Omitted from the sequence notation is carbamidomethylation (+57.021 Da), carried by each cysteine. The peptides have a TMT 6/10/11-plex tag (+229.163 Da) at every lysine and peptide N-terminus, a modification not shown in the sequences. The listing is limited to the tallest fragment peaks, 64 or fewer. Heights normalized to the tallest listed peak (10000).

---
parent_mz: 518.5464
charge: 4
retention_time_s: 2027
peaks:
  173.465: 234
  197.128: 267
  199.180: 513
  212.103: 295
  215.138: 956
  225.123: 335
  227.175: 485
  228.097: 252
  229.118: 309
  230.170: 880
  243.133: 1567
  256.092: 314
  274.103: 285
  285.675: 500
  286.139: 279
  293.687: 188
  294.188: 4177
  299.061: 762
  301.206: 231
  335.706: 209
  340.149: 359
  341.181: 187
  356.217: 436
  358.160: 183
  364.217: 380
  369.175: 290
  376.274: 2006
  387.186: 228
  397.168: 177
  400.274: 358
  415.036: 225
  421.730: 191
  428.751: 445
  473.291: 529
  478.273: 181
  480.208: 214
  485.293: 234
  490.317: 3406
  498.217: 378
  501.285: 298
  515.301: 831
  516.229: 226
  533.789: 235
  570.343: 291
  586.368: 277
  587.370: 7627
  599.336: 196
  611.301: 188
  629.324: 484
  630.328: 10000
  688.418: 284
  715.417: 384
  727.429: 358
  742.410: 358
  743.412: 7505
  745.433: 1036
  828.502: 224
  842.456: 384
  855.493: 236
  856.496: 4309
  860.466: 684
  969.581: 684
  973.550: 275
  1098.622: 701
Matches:
#1 AVDDILLELDGTPNK (99%)
Mods: only the fixed ones; Theoretical neutral mass: 2070.1614 Da; Mass error: -2.4 ppm; Bond coverage: 14 of 14; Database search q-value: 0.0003; Protein's organism: Chaetomium thermophilum; Order not fixed by the main ion series: none
Fragment matches: 630.328 (b4), 587.370 (y3), 743.412 (b5), 856.496 (b6), 294.188 (y3^2), 490.317 (y2), 376.274 (y1), 243.133 (int LE), 745.433 (y5), 215.138 (int LE-28), 230.170 (tag ion), 515.301 (b3), 1098.622 (b8), 860.466 (y6), 969.581 (b7), 473.291 (y2-17), 199.180 (int IL-28), 285.675 (y3-17^2), 227.175 (int IL), 356.217 (int LLE), 842.456 (y6-18), 715.417 (a5), 364.217 (y5-18^2), 340.149 (int ELD-18), 400.274 (b2), 727.429 (y5-18), 225.123 (int LE-18), 256.092 (int DGT-18), 229.118 (int DI), 212.103 (int PN), 570.343 (y3-17), 274.103 (int DGT), 688.418 (y4), 286.139 (int LDG), 973.550 (y7), 301.206 (b1), 387.186 (int LDGT), 828.502 (a6), 335.706 (y4-18^2), 599.336 (y9-18^2), 421.730 (y6-18^2), 358.160 (int ELD), 478.273 (y7-18^2)

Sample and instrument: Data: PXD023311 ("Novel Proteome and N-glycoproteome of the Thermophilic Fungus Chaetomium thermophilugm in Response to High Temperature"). The sample comes from Thermochaetoides thermophila. Sample conditions: strain: CGMCC 3.17990; material: mycelium; medium: CCM medium; time: 3 days growth; temperature: 30, 50 and 55 °C mixed in one TMT set; fraction: 11. Cleaved with trypsin. Note that the data were acquired on Q Exactive Plus with HCD fragmentation.